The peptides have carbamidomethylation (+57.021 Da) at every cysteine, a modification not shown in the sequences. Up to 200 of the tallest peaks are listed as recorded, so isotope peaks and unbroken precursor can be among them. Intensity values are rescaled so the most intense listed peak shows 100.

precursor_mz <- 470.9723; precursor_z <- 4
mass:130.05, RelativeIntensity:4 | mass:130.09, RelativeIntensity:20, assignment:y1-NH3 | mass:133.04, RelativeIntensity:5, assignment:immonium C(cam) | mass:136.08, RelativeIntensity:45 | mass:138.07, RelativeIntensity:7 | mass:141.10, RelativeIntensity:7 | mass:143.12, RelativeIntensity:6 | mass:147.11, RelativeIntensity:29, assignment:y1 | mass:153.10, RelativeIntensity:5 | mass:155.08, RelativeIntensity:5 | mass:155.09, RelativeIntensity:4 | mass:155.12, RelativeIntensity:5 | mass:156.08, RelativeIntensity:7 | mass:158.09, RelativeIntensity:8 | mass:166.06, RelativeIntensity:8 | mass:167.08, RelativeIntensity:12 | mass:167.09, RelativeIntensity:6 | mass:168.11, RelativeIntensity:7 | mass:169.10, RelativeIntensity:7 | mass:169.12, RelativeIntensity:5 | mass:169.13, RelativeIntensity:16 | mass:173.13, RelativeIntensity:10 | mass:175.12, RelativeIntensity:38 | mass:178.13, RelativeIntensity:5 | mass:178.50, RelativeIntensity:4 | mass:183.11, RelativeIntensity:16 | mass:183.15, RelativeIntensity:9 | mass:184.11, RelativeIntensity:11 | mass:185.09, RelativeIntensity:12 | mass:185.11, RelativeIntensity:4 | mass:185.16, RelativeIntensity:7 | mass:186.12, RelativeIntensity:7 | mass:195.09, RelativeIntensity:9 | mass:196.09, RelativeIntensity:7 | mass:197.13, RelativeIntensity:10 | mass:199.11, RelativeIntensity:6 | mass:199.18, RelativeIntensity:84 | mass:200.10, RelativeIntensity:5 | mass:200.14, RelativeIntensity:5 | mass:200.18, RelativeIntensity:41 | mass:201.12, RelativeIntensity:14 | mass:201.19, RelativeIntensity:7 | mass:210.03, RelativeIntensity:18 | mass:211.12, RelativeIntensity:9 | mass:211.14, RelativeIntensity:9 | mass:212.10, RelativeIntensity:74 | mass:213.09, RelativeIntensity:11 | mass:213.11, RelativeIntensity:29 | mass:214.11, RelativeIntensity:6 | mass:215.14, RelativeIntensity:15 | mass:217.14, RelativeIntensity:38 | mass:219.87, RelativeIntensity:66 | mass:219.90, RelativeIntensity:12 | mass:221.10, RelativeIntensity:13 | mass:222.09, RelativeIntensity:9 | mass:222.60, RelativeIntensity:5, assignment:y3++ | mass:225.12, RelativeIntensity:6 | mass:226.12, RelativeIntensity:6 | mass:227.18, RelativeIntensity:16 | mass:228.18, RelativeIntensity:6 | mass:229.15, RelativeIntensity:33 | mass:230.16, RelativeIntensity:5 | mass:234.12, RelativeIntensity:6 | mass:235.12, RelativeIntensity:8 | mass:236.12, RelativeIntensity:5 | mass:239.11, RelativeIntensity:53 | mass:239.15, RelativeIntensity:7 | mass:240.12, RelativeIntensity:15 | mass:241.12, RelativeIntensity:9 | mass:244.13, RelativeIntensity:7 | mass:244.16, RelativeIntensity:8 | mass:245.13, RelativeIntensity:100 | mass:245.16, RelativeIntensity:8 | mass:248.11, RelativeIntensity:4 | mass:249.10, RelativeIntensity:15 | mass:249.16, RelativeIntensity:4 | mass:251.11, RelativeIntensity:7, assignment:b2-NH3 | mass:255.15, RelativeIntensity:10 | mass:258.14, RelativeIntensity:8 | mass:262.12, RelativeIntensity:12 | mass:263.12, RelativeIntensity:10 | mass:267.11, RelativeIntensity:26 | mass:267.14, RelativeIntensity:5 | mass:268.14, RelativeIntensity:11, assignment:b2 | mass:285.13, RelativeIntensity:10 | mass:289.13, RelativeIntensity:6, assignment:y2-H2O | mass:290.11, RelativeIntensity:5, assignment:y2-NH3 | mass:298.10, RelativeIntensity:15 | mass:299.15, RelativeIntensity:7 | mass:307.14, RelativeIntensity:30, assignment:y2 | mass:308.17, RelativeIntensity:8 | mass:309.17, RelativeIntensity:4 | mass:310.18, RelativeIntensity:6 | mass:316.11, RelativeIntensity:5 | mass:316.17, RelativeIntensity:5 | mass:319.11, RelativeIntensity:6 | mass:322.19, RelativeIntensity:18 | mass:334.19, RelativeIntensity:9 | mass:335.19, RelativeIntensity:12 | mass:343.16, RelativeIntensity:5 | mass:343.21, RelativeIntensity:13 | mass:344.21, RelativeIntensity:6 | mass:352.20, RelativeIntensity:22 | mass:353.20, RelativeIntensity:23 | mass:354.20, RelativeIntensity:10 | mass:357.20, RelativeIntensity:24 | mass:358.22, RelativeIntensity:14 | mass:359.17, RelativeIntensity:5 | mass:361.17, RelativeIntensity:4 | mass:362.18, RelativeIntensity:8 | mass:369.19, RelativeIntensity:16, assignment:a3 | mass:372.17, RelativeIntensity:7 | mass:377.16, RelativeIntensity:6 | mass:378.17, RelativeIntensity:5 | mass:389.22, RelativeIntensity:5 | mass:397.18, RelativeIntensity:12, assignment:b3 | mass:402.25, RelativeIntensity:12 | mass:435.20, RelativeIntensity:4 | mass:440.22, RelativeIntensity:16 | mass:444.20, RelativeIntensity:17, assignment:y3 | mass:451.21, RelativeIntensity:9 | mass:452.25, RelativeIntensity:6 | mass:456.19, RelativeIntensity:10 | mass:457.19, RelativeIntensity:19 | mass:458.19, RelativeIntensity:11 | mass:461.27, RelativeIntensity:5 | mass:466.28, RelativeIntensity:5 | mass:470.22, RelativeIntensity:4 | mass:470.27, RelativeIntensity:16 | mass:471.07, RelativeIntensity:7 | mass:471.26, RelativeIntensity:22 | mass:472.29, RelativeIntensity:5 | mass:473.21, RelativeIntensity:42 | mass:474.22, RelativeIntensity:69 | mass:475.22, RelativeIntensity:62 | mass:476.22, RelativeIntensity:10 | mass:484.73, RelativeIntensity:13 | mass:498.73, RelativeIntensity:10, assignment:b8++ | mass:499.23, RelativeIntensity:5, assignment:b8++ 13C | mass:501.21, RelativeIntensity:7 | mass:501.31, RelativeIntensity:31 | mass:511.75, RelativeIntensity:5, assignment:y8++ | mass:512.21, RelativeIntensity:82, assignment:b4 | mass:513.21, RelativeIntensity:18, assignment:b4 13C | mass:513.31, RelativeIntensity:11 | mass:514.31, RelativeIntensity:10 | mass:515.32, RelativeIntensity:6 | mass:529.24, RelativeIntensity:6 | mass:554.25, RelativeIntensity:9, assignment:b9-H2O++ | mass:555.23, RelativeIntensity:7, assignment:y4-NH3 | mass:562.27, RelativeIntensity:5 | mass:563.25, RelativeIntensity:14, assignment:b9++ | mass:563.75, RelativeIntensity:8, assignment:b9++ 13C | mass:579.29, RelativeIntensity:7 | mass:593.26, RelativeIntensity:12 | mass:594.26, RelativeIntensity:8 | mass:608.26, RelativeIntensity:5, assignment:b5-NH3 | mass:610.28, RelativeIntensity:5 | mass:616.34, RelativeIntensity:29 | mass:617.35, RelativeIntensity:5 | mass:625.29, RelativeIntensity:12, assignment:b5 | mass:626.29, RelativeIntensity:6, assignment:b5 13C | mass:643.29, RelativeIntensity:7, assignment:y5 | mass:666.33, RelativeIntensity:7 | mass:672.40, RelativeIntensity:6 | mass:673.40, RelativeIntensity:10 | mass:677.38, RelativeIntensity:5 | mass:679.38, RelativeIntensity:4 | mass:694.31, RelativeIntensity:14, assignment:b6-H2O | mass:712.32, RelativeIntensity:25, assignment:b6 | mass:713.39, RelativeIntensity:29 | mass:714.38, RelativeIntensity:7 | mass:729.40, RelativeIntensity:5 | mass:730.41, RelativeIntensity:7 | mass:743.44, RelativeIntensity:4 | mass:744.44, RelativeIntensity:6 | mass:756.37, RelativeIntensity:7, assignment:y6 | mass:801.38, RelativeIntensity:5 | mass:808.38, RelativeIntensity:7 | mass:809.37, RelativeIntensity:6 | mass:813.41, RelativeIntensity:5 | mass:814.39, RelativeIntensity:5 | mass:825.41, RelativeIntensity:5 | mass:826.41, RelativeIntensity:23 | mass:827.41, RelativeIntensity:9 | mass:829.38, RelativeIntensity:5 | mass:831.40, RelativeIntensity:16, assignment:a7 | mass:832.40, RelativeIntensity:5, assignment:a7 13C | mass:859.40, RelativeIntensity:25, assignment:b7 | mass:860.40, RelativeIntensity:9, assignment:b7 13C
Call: [Gln->pyro-Glu]-QREDISFHEIAQHCK
Confidence in the match: 99%
Chemical formula: C80H121N25O26S | Monoisotopic mass: 1879.8635 Da | Error: -1.8 ppm | Bond coverage: 12 of 14 | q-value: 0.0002 | From protein: 26S proteasome regulatory subunit RPN9, putative (PF3D7_1030500, Q8IJA0) | Residues: 303-317 | Precursor neutral mass: 1879.860 Da

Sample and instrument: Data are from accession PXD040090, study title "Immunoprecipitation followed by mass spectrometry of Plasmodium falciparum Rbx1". The sample was obtained from Plasmodium falciparum 3D7. Experimental condition: genotype: episomal PfRbx1-myc expression; treatment: Myc-Trap immunoprecipitation; extract: anti-Myc immunoprecipitate eluate. The protease used was trypsin. Precursors were fragmented using HCD; instrument: Q Exactive HF.